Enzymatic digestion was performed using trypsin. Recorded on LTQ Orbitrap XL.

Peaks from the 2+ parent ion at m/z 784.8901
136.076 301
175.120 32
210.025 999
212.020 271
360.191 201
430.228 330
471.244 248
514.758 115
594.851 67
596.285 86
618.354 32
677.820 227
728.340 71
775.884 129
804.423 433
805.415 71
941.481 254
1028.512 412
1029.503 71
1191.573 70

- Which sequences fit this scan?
  #1 LTYYSHGEVAATTR, confident, 99%

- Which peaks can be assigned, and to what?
  804.423	y8
1028.512	y10
136.076	imm(Y)
941.481	y9
471.244	y9++
677.820	y12++
360.191	b3-H2O
775.884	precursor-H2O++
514.758	y10++
596.285	y11++
728.340	y13++
1191.573	y11
618.354	y6
175.120	y1

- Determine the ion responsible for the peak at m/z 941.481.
  m/z 941.481 is assigned as y9, that is, the last 9 residues (HGEVAATTR), charge 1+.

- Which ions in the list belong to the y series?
  y1, y6, y8, y9, y10, y11, y12 and y13.

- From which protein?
  AMP nucleosidase (amn, Q88DP5), residues 58 to 71.